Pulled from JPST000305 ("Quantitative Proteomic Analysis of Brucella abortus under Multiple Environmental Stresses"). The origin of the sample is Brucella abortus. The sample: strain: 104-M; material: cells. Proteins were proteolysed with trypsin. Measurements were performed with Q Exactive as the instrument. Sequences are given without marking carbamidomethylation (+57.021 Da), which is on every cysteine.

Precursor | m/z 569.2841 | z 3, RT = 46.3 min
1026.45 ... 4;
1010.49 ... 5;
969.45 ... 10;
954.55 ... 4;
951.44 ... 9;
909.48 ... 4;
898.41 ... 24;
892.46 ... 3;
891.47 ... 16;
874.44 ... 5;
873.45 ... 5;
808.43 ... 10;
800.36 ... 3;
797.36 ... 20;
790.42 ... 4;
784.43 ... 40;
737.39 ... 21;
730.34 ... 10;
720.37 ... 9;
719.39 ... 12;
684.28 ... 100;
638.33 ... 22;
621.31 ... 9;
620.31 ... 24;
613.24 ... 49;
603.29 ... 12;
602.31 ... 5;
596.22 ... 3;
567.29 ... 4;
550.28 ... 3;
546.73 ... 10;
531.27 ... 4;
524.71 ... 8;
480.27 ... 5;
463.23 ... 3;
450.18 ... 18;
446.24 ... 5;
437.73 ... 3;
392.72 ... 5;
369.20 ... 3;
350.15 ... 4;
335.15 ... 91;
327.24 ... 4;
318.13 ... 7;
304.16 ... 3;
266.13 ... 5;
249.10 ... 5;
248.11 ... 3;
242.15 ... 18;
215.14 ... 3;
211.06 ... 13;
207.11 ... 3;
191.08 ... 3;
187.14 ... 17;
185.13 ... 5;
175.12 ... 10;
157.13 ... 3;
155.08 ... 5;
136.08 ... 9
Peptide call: QHTLSAVATLAYDCR
Conf.: almost certain
Alternatives: none in contention
PTMs: only the fixed ones | Formula: C72H116N22O24S | Precursor mass error: +3.0 ppm | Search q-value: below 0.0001 | Source protein: Lytic murein transglycosylase, hypothetical (BruAb1_1807, Q57B61) | Taxon: Brucella abortus | Stretches of unproven order: Q1-H2, T3-S5
Identified fragments: 684.28 (y5) | 335.15 (y2) | 613.24 (y4) | 898.41 (y7) | 620.31 (b6-H2O) | 638.33 (b6) | 737.39 (b7) | 797.36 (y6) | 242.15 (int. AVA) | 450.18 (y3) | 187.14 (int. TL-CO) | 891.47 (b9-H2O) | 719.39 (b7-H2O) | 175.12 (y1) | 808.43 (b8) | 969.45 (y8) | 136.08 (immonium Y) | 951.44 (y8-H2O) | 621.31 (b6-NH3) | 720.37 (b7-NH3) | 318.13 (y2-NH3) | 446.24 (b9-H2O^2+) | 185.13 (int. LA) | 266.13 (b2) | 249.10 (b2-NH3) | 909.48 (b9) | 790.42 (b8-H2O) | 567.29 (b5) | 350.15 (b3-NH3) | 248.11 (b2-H2O) | 369.20 (b7^2+) | 892.46 (b9-NH3) | 215.14 (int. TL) | 463.23 (b4-NH3) | 596.22 (y4-NH3) | 157.13 (int. LA-CO)